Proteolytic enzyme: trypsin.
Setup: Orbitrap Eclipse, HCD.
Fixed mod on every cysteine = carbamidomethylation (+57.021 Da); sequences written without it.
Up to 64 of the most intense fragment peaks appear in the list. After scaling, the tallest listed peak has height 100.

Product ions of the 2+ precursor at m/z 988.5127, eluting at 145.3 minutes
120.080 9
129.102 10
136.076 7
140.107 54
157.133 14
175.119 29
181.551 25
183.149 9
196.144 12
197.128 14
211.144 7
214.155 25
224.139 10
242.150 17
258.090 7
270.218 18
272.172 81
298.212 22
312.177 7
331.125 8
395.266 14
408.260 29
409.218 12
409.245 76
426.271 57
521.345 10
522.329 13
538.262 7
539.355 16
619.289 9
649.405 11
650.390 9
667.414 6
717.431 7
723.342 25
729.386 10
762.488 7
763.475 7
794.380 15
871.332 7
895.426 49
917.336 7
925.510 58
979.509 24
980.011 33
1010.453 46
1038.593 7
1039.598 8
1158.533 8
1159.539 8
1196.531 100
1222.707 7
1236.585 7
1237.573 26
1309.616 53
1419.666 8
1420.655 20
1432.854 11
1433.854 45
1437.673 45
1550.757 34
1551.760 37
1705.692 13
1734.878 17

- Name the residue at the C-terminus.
  Arginine, written R.

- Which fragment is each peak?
  175.119,y1
409.218,y3
538.262,y4
723.342,y6
794.380,y7
895.426,y8
1010.453,y9
1196.531,y10
1309.616,y11
1437.673,y12
1550.757,y13
1734.878,y14
242.150,b2
426.271,b3
539.355,b4
667.414,b5
1419.666,y12-H2O
1420.655,y12-NH3
224.139,b2-H2O
408.260,b3-H2O
409.245,b3-NH3
521.345,b4-H2O
522.329,b4-NH3
649.405,b5-H2O
650.390,b5-NH3
762.488,b6-H2O
763.475,b6-NH3
214.155,a2
979.509,parent-H2O²⁺
270.218,IK[Propionyl]-CO internal
298.212,IK[Propionyl] internal
120.080,imm F
980.011,parent-H2O²⁺+i
1551.760,y13+i

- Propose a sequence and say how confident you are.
  QIK[Propionyl]LQIWDTAGQESFR (strong)

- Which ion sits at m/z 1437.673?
  The ion y12 accounts for m/z 1437.673: the last 12 residues (QIWDTAGQESFR), charge 1+.

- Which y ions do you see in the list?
  y1, y3, y4, y6, y7, y8, y9, y10, y11, y12, y13 and y14.

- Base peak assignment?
  It is y10 at m/z 1196.531: the last 10 residues (WDTAGQESFR), charge 1+.